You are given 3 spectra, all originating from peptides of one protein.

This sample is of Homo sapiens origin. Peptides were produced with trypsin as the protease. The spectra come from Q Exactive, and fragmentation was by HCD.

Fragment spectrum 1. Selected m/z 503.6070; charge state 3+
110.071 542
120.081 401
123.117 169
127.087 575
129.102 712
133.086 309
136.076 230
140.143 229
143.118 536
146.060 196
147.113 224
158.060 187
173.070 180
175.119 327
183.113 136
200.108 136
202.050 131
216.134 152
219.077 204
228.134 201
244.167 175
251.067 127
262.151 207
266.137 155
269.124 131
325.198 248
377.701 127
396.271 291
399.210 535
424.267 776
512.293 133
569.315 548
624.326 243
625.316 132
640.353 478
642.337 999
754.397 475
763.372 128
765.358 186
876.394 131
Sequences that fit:
#1 RPAVW[+31.9898]LNAGIHSR - 90%
Ion assignments:
immonium H	110.071
y1	175.119
y3^2	200.108
int(LN)	228.134
y2	262.151
b3	325.198
y7^2	377.701
a4	396.271
y3	399.210
b4	424.267
y4	512.293
y5	569.315
b5-NH3	625.316
y6	640.353
b5	642.337
y7	754.397

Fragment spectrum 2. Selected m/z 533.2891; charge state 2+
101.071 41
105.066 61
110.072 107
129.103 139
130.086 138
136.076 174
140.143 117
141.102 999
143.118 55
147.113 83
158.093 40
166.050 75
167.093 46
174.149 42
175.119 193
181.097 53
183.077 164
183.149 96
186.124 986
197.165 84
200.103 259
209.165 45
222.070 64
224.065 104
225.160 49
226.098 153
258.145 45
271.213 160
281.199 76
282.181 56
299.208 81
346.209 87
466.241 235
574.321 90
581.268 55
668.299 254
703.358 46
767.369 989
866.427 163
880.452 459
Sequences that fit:
#1 [+57.0215]-KIVSDYQR - 85%
#2 K[+57.0215]IVSDYQR - 5%
Localization is not certain.
Ion assignments for the first candidate:
immonium Q	101.071
immonium Y	136.076
y1-NH3	158.093
y1	175.119
b1	186.124
a2	271.213
b2-H2O	281.199
b2-NH3	282.181
b2	299.208
y3	466.241
y4	581.268
y5	668.299
y6	767.369
y7	880.452

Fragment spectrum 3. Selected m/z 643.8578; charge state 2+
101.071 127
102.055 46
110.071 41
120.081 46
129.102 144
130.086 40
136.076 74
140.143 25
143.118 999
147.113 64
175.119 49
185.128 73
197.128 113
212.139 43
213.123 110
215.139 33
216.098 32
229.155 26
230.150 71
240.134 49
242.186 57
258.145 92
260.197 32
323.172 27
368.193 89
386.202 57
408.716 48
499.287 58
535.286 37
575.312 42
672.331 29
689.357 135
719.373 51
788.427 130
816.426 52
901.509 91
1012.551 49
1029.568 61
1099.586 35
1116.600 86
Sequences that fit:
#1 [+57.0215]-LSQLVNSNNLK - 85%
Ion assignments:
immonium Q	101.071
y1-H2O	129.102
y1-NH3	130.086
a1	143.118
y1	147.113
int(SQ)	216.098
a2	230.150
b2-H2O	240.134
y2-H2O	242.186
b2	258.145
y2	260.197
b3-H2O	368.193
b3	386.202
b4	499.287
y5	575.312
y6-NH3	672.331
y6	689.357
y7	788.427
y8	901.509
y9	1029.568
y10	1116.600

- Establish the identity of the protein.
  Carboxypeptidase A4 (CPA4, Q9UI42).

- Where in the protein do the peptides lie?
  LSQLVNSNNLK (40-50), RPAVWLNAGIHSR (171-183), KIVSDYQR (197-204).

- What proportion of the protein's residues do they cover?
  Sequence coverage: 32/421 residues, 8%.